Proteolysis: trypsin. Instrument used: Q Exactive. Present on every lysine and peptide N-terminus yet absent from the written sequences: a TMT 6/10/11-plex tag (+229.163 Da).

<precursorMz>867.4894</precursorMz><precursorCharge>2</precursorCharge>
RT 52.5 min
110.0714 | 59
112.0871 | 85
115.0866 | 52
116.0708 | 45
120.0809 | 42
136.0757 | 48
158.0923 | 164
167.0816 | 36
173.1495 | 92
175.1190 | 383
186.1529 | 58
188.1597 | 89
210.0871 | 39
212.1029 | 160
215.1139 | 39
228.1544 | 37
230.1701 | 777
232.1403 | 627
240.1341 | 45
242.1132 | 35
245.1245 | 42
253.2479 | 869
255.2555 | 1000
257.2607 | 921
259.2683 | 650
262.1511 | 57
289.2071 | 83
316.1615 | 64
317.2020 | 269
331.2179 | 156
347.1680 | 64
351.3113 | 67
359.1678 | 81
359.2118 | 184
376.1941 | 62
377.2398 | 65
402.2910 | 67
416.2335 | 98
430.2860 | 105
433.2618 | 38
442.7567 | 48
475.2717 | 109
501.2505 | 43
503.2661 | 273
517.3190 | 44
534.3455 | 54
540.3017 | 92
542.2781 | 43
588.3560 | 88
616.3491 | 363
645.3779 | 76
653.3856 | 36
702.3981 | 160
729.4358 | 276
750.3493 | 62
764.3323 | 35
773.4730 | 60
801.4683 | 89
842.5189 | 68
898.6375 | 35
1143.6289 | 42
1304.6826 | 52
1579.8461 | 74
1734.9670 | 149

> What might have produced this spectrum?
SLSQGVTTASIIDGR
Est. probability: 90%

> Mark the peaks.
175.1190 [y1] | 232.1403 [y2] | 347.1680 [y3] | 1304.6826 [y13] | 317.2020 [b1] | 430.2860 [b2] | 517.3190 [b3] | 645.3779 [b4] | 702.3981 [b5] | 801.4683 [b6] | 158.0923 [y1-NH3] | 215.1139 [y2-NH3] | 1143.6289 [b10-H2O] | 289.2071 [a1] | 402.2910 [a2] | 773.4730 [a6] | 112.0871 [immonium R-NH3] | 230.1701 [tag ion]

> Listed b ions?
b1, b2, b3, b4, b5 and b6.